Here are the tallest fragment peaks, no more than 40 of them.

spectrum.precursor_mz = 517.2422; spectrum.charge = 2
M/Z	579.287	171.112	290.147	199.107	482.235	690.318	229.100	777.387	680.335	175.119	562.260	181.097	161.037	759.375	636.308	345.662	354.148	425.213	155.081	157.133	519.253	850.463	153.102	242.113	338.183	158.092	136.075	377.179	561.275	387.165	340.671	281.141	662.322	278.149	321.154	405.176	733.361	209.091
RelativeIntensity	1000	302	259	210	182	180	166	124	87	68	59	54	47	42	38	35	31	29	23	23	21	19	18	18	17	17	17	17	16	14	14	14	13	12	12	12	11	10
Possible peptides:
1) C[+39.9949]IPTPGSYR [75%]
Annotated peaks: immonium Y = 136.075, int PG = 155.081, y1-NH3 = 158.092, int PT-CO = 171.112, y1 = 175.119, int PT-H2O = 181.097, int PT = 199.107, a2 = 229.100, int PGS = 242.113, y5-H2O^2+ = 281.141, y5^2+ = 290.147, y2-NH3 = 321.154, y2 = 338.183, y6^2+ = 340.671, b3 = 354.148, int PGSY = 405.176, y3 = 425.213, y4 = 482.235, y5-H2O = 561.275, y5-NH3 = 562.260, y5 = 579.287, y6-H2O = 662.322, y6 = 680.335, y7-H2O = 759.375, y7 = 777.387

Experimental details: The sample was sourced from Homo sapiens. The sample: strain: HEK293T; material: recombinant protein purified from conditioned medium; genotype: wild type; protein: FBN1 N-terminal fragment. Protein digestion was performed with trypsin. Setup: Q Exactive, HCD.